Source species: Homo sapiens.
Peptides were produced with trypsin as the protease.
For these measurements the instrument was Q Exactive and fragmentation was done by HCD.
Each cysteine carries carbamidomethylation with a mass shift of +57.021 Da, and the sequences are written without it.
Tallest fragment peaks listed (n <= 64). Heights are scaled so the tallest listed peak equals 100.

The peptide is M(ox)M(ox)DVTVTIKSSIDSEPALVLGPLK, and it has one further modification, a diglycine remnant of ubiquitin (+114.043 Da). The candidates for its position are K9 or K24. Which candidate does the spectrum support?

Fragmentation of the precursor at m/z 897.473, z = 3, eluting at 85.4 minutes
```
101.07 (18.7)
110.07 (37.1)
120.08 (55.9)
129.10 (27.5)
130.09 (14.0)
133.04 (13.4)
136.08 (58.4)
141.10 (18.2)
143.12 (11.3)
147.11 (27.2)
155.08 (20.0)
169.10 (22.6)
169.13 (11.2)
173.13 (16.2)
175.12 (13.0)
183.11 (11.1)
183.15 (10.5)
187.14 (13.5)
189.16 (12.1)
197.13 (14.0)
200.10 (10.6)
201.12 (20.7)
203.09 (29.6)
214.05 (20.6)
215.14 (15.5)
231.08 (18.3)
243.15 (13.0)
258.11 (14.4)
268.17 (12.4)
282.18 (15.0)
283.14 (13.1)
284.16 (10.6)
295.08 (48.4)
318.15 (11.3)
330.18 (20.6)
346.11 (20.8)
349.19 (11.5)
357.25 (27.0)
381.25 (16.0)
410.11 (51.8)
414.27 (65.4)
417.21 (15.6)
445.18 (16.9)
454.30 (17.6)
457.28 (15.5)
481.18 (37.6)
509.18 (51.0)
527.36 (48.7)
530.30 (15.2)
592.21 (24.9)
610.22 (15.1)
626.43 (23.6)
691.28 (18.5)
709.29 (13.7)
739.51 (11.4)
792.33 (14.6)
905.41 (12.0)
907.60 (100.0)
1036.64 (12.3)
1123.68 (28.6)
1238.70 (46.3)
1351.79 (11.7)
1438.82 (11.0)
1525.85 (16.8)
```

The position is K9, as in M(ox)M(ox)DVTVTIK(gg)SSIDSEPALVLGPLK. y4 at 414.27, y5 at 527.36 and y9 at 907.60 will fit K9 but will not fit K24.

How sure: 99%
Annotated peaks: 129.10 y1-H2O | 130.09 y1-NH3 | 141.10 internal PA-CO | 147.11 y1 | 155.08 internal GP | 169.10 internal PA | 173.13 internal VT-CO | 183.11 internal VT-H2O | 187.14 internal TI-CO | 197.13 internal TI-H2O | 201.12 internal VT | 215.14 internal TI | 231.08 b2-CH4SO | 268.17 internal LGP | 282.18 internal PAL | 295.08 b2 | 330.18 internal K(gg)S | 346.11 b3-CH4SO | 357.25 y3 | 381.25 internal PALV | 410.11 b3 | 414.27 y4 | 417.21 internal K(gg)SS | 445.18 b4-CH4SO | 454.30 y9^2 | 457.28 internal TIK(gg) | 481.18 a4 | 509.18 b4 | 527.36 y5 | 530.30 internal IK(gg)SS | 592.21 b5-H2O | 610.22 b5 | 626.43 y6 | 691.28 b6-H2O | 709.29 b6 | 739.51 y7 | 792.33 b7-H2O | 905.41 b8-H2O | 907.60 y9 | 1036.64 y10 | 1123.68 y11 | 1238.70 y12 | 1351.79 y13 | 1438.82 y14 | 1525.85 y15